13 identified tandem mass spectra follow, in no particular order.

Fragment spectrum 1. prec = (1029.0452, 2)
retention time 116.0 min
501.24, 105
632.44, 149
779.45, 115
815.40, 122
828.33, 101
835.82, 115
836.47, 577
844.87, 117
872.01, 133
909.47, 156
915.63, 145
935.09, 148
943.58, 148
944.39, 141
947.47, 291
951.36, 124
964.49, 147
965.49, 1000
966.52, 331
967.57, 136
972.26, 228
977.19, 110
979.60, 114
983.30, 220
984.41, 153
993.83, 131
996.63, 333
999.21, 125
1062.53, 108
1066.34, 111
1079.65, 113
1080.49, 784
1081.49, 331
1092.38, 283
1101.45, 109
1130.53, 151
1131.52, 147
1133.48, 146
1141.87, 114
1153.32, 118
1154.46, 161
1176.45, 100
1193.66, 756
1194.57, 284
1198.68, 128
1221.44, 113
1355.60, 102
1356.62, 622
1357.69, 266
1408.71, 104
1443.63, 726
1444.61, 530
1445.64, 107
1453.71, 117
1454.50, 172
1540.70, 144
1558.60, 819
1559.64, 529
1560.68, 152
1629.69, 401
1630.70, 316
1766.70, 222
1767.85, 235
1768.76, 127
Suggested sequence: LGGSLADSYLDEGFLLDK[+8.0142]K[+8.0142]
Confidence: very high, 99%
Theoretical neutral mass: 2056.0699 Da | Protein's organism: Homo sapiens | Residues the ladder does not order: L1-G3, L15-D17
Fragment ions: y4-H2O+ (501.24), y5+ (632.44), y6+ (779.45), y14++ (815.40), y7+ (836.47), y15++ (872.01), y16++ (915.63), y8-H2O+ (947.47), y8+ (965.49), y8+ isotope (966.52), y9+ (1080.49), y9+ isotope (1081.49), b11+ (1092.38), y10+ (1193.66), y10+ isotope (1194.57), b12+ (1221.44), y11+ (1356.62), y11+ isotope (1357.69), y12+ (1443.63), y12+ isotope (1444.61), y13-H2O+ (1540.70), y13+ (1558.60), y13+ isotope (1559.64), y14+ (1629.69), y14+ isotope (1630.70), b17+ (1766.70), b17+ isotope (1767.85)

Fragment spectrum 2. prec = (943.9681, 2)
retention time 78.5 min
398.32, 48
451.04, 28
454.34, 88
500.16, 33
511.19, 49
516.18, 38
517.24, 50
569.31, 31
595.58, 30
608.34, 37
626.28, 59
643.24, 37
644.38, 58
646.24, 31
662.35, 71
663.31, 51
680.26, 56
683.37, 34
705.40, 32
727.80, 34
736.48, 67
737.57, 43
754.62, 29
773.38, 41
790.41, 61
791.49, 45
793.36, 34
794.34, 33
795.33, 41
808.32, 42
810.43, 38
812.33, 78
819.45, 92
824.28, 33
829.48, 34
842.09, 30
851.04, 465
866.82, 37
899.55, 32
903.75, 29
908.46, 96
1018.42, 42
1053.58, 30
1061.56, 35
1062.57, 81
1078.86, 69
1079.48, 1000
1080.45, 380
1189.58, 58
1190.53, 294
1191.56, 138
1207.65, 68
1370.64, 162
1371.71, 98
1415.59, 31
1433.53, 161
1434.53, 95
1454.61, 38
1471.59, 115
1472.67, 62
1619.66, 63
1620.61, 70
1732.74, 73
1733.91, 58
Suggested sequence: ADTQTYQPYNK[+8.0142]DWIK[+8.0142]
Confidence: very high, 99%
Theoretical neutral mass: 1885.9181 Da | Protein's organism: Homo sapiens | Residues the ladder does not order: T3-Q4, P8-Y9
Fragment ions: y3+ (454.34), b5-NH3+ (500.16), b5+ (517.24), y4+ (569.31), b6-H2O+ (662.35), b6+ (680.26), y5+ (705.40), y11++ (736.48), b7-H2O+ (790.41), b7+ (808.32), y6+ (819.45), y13++ (851.04), y14++ (908.46), y8-H2O+ (1061.56), y8-NH3+ (1062.57), y8+ (1079.48), y8+ isotope (1080.45), y9-H2O+ (1189.58), y9-NH3+ (1190.53), y9-NH3+ isotope (1191.56), y9+ (1207.65), y10+ (1370.64), y10+ isotope (1371.71), b12-H2O+ (1415.59), b12+ (1433.53), b12+ isotope (1434.53), y11-NH3+ (1454.61), y11+ (1471.59), y11+ isotope (1472.67), b13+ (1619.66), b13+ isotope (1620.61), b14+ (1732.74), b14+ isotope (1733.91)

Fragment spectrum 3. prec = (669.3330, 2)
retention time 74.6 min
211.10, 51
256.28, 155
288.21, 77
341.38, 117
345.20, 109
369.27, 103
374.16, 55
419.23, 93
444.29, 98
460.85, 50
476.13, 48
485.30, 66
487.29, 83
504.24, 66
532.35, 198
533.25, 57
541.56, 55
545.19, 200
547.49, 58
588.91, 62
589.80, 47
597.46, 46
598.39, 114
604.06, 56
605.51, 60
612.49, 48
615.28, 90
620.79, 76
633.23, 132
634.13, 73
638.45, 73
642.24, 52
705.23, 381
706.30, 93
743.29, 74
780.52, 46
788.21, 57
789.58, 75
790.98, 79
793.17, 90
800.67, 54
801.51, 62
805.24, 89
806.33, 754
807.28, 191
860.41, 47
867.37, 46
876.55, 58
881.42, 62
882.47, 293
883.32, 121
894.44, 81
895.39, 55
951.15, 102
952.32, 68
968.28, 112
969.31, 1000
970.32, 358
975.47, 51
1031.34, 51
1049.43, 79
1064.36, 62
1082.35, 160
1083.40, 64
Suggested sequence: AALIYTC[+57.0215]TVC[+57.0215]R[+10.0083]
Confidence: very high, 99%
Theoretical neutral mass: 1336.6507 Da | Protein's organism: Homo sapiens | Residues the ladder does not order: C10-R11
Fragment ions: b3+ (256.28), a4+ (341.38), y2+ (345.20), b4+ (369.27), y3+ (444.29), y7++ (485.30), a5+ (504.24), b5+ (532.35), b5+ isotope (533.25), y4+ (545.19), y9++ (598.39), b6-H2O+ (615.28), b6+ (633.23), y5+ (705.23), y5+ isotope (706.30), y6-H2O+ (788.21), b7+ (793.17), y6+ (806.33), y6+ isotope (807.28), b8+ (894.44), b8+ isotope (895.39), y7+ (969.31), y7+ isotope (970.32), b9-H2O+ (975.47), y8-H2O+ (1064.36), y8+ (1082.35), y8+ isotope (1083.40)

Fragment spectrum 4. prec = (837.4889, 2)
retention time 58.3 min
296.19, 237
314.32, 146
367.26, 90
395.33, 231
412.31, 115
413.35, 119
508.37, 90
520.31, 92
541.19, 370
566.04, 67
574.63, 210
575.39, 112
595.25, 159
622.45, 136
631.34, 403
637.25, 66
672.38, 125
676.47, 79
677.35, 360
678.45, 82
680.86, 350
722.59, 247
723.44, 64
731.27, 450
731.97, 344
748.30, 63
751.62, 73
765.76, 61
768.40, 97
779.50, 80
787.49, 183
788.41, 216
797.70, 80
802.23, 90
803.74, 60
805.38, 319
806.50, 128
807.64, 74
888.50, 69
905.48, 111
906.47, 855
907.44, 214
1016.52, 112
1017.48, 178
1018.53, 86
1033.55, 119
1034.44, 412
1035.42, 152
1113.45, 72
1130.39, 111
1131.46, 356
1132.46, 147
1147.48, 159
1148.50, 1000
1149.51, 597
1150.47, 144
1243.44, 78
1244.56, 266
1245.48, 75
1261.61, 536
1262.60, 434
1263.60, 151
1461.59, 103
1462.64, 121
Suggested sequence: VLTVINQTQK[+8.0142]ENLR[+10.0083]
Confidence: very high, 99%
Theoretical neutral mass: 1672.9591 Da | Protein's organism: Homo sapiens | Residues the ladder does not order: V1-L2, N12-R14
Fragment ions: b3-H2O+ (296.19), y3+ (412.31), b5-H2O+ (508.37), y4+ (541.19), y9++ (574.63), y10-H2O++ or b6-H2O+ (622.45), y10++ (631.34), y5+ (677.35), y5+ isotope (678.45), y11++ (680.86), y12++ (731.27), b7+ (768.40), y6-NH3+ or y13++ (788.41), y6+ (805.38), y6+ isotope (806.50), y7-H2O+ (888.50), y7+ (906.47), y7+ isotope (907.44), y8-H2O+ (1016.52), y8-NH3+ (1017.48), y8-NH3+ isotope (1018.53), y8+ (1034.44), y8+ isotope (1035.42), y9-NH3+ (1131.46), y9-NH3+ isotope (1132.46), y9+ (1148.50), y9+ isotope (1149.51), y10-NH3+ or b11-H2O+ (1244.56), y10+ (1261.61), y12+ (1461.59)

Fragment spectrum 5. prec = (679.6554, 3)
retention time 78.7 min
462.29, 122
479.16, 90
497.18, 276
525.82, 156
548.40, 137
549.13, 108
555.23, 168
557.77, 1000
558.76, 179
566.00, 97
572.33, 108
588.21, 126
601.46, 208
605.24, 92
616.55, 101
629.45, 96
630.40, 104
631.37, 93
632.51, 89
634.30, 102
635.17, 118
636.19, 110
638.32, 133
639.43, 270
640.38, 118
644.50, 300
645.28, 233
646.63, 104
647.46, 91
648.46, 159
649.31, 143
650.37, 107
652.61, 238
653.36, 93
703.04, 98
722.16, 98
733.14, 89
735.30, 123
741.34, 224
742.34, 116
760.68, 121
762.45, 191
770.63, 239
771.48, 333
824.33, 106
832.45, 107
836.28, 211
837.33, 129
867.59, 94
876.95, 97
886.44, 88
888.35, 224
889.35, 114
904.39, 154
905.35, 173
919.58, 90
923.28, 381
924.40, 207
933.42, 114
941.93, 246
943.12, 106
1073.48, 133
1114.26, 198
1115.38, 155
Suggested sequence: DNTR[+10.0083]PGANSPEM[+15.9949]WSEAIK[+8.0142]
Confidence: very high, 99%
Theoretical neutral mass: 2035.9388 Da | Protein's organism: Homo sapiens | Residues the ladder does not order: D1-N2, T3-R4, P5-N8, P10-E11, S14-I17
Fragment ions: b9++ (462.29), b4-H2O+ (479.16), b4+ (497.18), y5+ (555.23), y9++ (557.77), y10++ (601.46), y13++ or b7+ (722.16), y6+ (741.34), y6+ isotope (742.34), b8+ (836.28), b8+ isotope (837.33), y7+ (888.35), y7+ isotope (889.35), y16++ (904.39), b9-H2O+ (905.35), b9+ (923.28), b9+ isotope (924.40), b17++ (941.93)

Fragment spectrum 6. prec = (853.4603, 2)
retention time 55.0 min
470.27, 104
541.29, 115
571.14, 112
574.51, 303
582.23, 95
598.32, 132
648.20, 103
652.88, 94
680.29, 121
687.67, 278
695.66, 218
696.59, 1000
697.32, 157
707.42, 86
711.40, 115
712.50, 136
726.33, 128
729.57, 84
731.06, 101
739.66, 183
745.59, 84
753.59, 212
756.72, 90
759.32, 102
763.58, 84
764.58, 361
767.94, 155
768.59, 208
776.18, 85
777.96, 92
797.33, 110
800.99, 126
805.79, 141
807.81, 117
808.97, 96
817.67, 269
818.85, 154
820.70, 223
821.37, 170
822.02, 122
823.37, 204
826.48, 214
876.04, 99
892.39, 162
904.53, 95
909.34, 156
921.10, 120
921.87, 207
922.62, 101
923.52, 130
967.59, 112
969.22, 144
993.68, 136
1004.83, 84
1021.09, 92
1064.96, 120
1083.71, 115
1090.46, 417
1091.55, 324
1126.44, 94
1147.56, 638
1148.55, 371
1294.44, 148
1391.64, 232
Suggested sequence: LGGSPFGPAGTGK[+8.0142]TESVK[+8.0142]
Confidence: very high, 99%
Theoretical neutral mass: 1704.9017 Da | Protein's organism: Homo sapiens | Residues the ladder does not order: L1-G2, G3-S4, P8-T11, E15-K18
Fragment ions: y4+ (470.27), b6-H2O+ (541.29), y5+ (571.14), y12++ (574.51), b7-H2O+ (598.32), y14++ (696.59), y6+ (707.42), y7+ (764.58), y16++ (768.59), b10-H2O+ (823.37), y11+ (1090.46), y11+ isotope (1091.55), y12+ (1147.56), y12+ isotope (1148.55), y13+ (1294.44), y14+ (1391.64)

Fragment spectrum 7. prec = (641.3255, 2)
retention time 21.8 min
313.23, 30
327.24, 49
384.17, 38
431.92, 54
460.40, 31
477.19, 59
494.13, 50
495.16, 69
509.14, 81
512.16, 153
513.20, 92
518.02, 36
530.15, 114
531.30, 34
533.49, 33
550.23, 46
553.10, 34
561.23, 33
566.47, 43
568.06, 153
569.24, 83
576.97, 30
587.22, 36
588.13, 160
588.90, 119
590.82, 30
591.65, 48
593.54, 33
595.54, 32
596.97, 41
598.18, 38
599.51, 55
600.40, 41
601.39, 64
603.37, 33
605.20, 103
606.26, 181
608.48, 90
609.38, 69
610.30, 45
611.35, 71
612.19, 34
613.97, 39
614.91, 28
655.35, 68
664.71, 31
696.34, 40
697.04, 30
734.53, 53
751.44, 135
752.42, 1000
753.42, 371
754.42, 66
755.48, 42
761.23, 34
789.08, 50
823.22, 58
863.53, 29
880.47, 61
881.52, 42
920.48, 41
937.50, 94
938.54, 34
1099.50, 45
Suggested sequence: SGSLGQPSPSAQR[+10.0083]
Confidence: very high, 99%
Theoretical neutral mass: 1280.6348 Da | Protein's organism: Homo sapiens | Residues the ladder does not order: S1-L4, G5-Q6, S8-A11, Q12-R13
Fragment ions: y2+ (313.23), b4-H2O+ (327.24), b6-H2O+ (512.16), b6+ (530.15), b6+ isotope (531.30), y6+ (655.35), b8-H2O+ (696.34), y7+ (752.42), y7+ isotope (753.42), y8-NH3+ (863.53), y9-NH3+ (920.48), y9+ (937.50), y9+ isotope (938.54)

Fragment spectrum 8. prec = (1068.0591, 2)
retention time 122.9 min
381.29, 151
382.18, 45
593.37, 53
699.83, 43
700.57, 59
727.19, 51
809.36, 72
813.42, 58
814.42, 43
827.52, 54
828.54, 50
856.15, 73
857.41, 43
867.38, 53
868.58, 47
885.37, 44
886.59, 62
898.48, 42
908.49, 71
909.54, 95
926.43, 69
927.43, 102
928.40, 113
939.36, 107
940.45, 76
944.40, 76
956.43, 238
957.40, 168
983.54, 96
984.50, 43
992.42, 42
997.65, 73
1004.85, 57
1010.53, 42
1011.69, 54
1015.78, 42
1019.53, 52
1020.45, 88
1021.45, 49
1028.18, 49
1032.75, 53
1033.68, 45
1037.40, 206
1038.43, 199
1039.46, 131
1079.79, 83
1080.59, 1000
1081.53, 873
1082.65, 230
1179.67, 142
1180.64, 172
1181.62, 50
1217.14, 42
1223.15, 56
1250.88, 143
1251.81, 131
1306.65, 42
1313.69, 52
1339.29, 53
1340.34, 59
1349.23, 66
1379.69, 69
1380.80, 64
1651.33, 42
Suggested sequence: DQLEAAQEAVPPADIVFSVK[+8.0142]
Confidence: high, 90%
Theoretical neutral mass: 2134.1037 Da | Protein's organism: Homo sapiens | Residues the ladder does not order: Q2-Q7, A13-D14, I15-K20
Fragment ions: y6+ (700.57), a8+ (857.41), b8-H2O+ (867.38), b8+ (885.37), y8+ (886.59), a9+ (928.40), b9-NH3+ (939.36), b9-NH3+ isotope (940.45), b9+ (956.43), b9+ isotope (957.40), y9+ (983.54), y9+ isotope (984.50), y19++ (1010.53), b10-H2O+ (1037.40), y10+ (1080.59), y11+ (1179.67), y12+ (1250.88), y12+ isotope (1251.81), y13+ (1379.69), y13+ isotope (1380.80)

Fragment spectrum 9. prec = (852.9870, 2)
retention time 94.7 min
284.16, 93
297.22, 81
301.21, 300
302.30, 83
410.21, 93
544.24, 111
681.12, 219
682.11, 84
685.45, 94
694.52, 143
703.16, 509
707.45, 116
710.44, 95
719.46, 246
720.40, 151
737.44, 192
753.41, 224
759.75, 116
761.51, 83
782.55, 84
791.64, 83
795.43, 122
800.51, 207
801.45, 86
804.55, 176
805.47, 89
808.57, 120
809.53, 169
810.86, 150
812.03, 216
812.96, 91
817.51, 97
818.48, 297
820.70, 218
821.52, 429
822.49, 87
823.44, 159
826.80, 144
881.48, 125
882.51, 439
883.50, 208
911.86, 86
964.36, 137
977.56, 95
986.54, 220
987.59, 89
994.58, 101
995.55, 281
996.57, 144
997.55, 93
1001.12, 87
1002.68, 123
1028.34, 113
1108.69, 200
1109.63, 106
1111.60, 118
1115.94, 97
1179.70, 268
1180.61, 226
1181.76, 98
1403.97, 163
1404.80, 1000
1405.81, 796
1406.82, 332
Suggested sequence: YHPQALIYPLTVASK[+4.0251]
Confidence: high, 90%
Theoretical neutral mass: 1703.9548 Da | Protein's organism: Homo sapiens | Residues the ladder does not order: Y1-H2, P3-Q4, P9-K15
Fragment ions: b2+ (301.21), y13++ (703.16), b6+ (710.44), y7+ (719.46), a7+ (795.43), b7+ (823.44), y8+ (882.51), y8+ isotope (883.50), y9-H2O+ (977.56), b8+ (986.54), b8+ isotope (987.59), y9+ (995.55), y9+ isotope (996.57), y10+ (1108.69), y10+ isotope (1109.63), y11+ (1179.70), y11+ isotope (1180.61), y13+ (1404.80), y13+ isotope (1405.81)

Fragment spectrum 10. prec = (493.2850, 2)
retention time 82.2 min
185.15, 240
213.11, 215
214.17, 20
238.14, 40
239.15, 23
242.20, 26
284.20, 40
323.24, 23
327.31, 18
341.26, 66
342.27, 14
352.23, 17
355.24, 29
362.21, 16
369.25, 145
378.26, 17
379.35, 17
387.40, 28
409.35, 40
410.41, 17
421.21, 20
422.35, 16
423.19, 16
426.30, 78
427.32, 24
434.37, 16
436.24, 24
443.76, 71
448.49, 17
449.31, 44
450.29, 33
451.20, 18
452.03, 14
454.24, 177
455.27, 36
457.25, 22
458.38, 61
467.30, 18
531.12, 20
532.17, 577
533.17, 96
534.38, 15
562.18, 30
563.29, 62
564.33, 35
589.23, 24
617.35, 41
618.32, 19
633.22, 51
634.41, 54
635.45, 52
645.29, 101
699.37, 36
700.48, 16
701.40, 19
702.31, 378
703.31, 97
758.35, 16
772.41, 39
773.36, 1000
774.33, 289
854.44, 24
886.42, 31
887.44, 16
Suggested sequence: VLAGLYMGR[+6.0201]
Confidence: very high, 99%
Theoretical neutral mass: 984.5522 Da | Protein's organism: Homo sapiens | Residues the ladder does not order: G8-R9
Fragment ions: a2+ (185.15), b2+ (213.11), y2+ (238.14), b3+ (284.20), b4+ (341.26), y3+ (369.25), a5+ (426.30), b5-H2O+ (436.24), y8++ (443.76), b5+ (454.24), b5+ isotope (455.27), y4+ (532.17), y4+ isotope (533.17), b6+ (617.35), b6+ isotope (618.32), y5+ (645.29), y6+ (702.31), y6+ isotope (703.31), y7+ (773.36), y7+ isotope (774.33), y8+ (886.42), y8+ isotope (887.44)

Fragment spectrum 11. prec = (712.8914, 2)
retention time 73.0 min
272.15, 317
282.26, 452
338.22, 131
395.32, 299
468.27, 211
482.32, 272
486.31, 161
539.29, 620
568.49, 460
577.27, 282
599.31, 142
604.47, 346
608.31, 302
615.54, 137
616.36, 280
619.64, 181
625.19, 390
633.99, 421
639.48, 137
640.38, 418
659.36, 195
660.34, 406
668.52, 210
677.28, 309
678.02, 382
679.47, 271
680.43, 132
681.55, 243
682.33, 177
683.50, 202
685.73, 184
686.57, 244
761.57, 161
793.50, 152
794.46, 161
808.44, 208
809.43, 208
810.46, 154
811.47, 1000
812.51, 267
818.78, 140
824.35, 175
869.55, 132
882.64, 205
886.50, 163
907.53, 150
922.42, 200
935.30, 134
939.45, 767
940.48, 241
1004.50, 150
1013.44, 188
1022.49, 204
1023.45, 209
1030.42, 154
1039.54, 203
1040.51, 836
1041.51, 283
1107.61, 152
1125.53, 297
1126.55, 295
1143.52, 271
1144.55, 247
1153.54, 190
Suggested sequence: SALLTQNGTGSLPR[+10.0083]
Confidence: very high, 99%
Theoretical neutral mass: 1423.7659 Da | Protein's organism: Homo sapiens | Residues the ladder does not order: S1-A2, N7-G8, P13-R14
Fragment ions: b3+ (272.15), y2+ (282.26), y3+ (395.32), b5-H2O+ (468.27), y4+ (482.32), b5+ (486.31), y5+ (539.29), y11++ (577.27), y12++ (633.99), y6+ (640.38), y8+ (811.47), y8+ isotope (812.51), b9+ (886.50), y9-NH3+ (922.42), y9+ (939.45), y9+ isotope (940.48), b11-NH3+ (1013.44), y10-H2O+ (1022.49), b11+ (1030.42), y10+ (1040.51), y10+ isotope (1041.51), b12-H2O+ (1125.53), b12+ (1143.52), b12+ isotope (1144.55), y11+ (1153.54)

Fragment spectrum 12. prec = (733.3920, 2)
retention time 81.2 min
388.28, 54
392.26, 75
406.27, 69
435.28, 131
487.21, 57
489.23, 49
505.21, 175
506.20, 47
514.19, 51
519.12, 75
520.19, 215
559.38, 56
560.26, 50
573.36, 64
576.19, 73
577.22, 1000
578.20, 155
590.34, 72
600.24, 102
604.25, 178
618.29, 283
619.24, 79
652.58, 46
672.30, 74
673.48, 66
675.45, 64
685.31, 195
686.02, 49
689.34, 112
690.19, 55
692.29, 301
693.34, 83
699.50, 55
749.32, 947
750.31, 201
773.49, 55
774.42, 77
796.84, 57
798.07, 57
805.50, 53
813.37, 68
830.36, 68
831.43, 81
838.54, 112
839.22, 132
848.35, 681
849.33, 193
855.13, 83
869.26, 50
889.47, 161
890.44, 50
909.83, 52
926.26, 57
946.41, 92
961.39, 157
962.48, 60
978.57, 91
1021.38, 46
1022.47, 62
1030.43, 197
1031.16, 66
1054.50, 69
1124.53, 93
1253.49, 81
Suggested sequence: IVEYLVGDGPQNR[+6.0201]
Confidence: very high, 99%
Theoretical neutral mass: 1464.7668 Da | Protein's organism: Homo sapiens | Residues the ladder does not order: I1-V2, P10-R13
Fragment ions: b4-H2O+ (487.21), b4+ (505.21), b4+ isotope (506.20), y4+ (520.19), y5+ (577.22), y5+ isotope (578.20), a5+ (590.34), b5-H2O+ (600.24), b5+ (618.29), b5+ isotope (619.24), a6+ (689.34), y6+ (692.29), y6+ isotope (693.34), y7+ (749.32), y7+ isotope (750.31), b7+ (774.42), y8-H2O+ (830.36), y8-NH3+ (831.43), y8+ (848.35), y8+ isotope (849.33), b8+ (889.47), b8+ isotope (890.44), b9+ (946.41), y9+ (961.39), y9+ isotope (962.48), y10+ (1124.53), y11+ (1253.49)

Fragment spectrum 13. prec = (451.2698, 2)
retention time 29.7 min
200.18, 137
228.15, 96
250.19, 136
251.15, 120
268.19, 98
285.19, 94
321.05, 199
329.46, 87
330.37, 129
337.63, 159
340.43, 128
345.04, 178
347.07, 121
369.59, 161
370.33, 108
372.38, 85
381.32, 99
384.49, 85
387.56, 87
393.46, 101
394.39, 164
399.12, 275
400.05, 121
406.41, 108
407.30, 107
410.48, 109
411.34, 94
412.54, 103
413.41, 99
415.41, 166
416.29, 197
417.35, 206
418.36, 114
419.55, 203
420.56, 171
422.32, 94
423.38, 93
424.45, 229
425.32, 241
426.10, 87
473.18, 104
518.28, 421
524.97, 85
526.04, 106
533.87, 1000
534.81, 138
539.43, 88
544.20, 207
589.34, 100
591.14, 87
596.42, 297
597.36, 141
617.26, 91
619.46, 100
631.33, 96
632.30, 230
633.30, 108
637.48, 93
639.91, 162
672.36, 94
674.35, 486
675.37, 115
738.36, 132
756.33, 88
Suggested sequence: NLGVHISR[+6.0201]
Confidence: very high, 99%
Theoretical neutral mass: 900.5237 Da | Residues the ladder does not order: N1-L2, I6-R8
Fragment ions: a2+ (200.18), b2+ (228.15), y2+ or b3-NH3+ (268.19), b3+ (285.19), y3+ (381.32), y4+ (518.28), y5+ or b6-NH3+ (617.26), y6+ (674.35), y6+ isotope (675.37)

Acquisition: Material from Homo sapiens was analysed. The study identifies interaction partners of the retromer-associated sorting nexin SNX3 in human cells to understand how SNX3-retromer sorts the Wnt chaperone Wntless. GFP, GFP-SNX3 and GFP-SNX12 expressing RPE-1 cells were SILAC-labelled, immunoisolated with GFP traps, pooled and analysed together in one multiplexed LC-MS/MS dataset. SILAC-labelled (light/medium/heavy) RPE-1 cells lysed in NP40 buffer; GFP nanotrap immunoisolation; pooled beads eluted in LDS buffer; SDS-PAGE separation; LC-MS/MS on LTQ Orbitrap Velos. Enzymatic digestion was performed using trypsin. Fragmentation: CID; instrument: LTQ Orbitrap Velos. The fragment scans are low resolution (about ±0.5 m/z).